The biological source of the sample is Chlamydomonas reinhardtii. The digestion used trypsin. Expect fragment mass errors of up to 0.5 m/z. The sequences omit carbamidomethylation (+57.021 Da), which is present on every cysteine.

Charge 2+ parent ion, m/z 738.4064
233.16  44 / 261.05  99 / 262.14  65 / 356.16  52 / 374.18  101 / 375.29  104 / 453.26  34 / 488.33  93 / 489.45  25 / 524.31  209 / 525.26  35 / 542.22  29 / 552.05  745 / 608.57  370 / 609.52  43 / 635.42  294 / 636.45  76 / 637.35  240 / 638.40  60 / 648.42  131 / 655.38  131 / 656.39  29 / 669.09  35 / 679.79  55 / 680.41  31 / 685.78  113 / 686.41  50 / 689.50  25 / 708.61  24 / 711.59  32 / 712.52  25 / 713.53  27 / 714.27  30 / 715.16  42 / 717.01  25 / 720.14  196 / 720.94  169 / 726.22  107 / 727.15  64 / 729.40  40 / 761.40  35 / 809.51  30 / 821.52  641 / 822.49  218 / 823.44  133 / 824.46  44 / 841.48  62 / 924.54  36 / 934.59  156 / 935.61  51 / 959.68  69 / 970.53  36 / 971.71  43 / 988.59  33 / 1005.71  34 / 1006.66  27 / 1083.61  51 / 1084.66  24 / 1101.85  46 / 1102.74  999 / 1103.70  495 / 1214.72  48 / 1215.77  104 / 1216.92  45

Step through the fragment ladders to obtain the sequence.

Precursor m/z 738.4064, charge 2+, neutral mass 1474.798 Da.

y-ion series, C-terminus onward, starting at 19.018 (water plus a proton):
y2 262.14: +243.12 = maybe D + K/Q, or E + N, or G + W, or R + S; order not shown
y3 375.29: +113.15 = L/I
y4 488.33: +113.04 = L/I
y5 635.42: +147.09 = F
y6 821.52: +186.10 = W
y7 934.59: +113.07 = L/I
y8 1005.71: +71.12 = A
y9 1102.74: +97.03 = P
y10 1215.77: +113.03 = L/I
What is left from the last y ion to MH+: 260.04 = maybe E + M, or F + L/I, or L/I + M(+15.99), or P + Y; order not shown

The b series goes from the N-terminus, and its starting value is a proton (1.007):
b2 261.05: +260.04 = maybe E + M, or F + L/I, or L/I + M(+15.99), or P + Y; order not shown
b3 374.18: +113.13 = L/I
b5 542.22: +168.04 = maybe A + P; order not shown
b6 655.38: +113.16 = L/I
b7 841.48: +186.10 = W
b? 1214.72: +373.24 = residues left unassigned
Last b ion to MH+ minus water: 243.07 = maybe D + K/Q, or E + N, or G + W, or R + S; order not shown

Sequence with mass gaps: [gap 260.04]LPALWFLL[gap 243.12]. Each L may be isoleucine.

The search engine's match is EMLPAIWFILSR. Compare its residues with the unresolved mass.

The gap of 260.04 is EM, calculated 260.083.
The gap of 243.12 is SR, calculated 243.133.
Calculated mass 1474.801 Da; observed 1474.798 Da.

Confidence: 99%
Fragment ions: 233.16 a2, 261.05 b2, 262.14 y2, 356.16 b3-H2O, 374.18 b3, 375.29 y3, 453.26 b4-H2O, 488.33 y4, 489.45 y4 iso1, 524.31 b5-H2O, 542.22 b5, 552.05 y9²⁺, 608.57 y10²⁺, 635.42 y5, 636.45 y5 iso1, 637.35 b6-H2O, 638.40 b6-H2O iso1, 655.38 b6, 656.39 b6 iso1, 729.40 precursor-H2O²⁺, 821.52 y6, 822.49 y6 iso1, 841.48 b7, 934.59 y7, 935.61 y7 iso1, 970.53 b8-H2O, 1005.71 y8, 1006.66 y8 iso1, 1083.61 b9-H2O, 1102.74 y9, 1103.70 y9 iso1, 1214.72 b10, 1215.77 y10, 1216.92 y10 iso1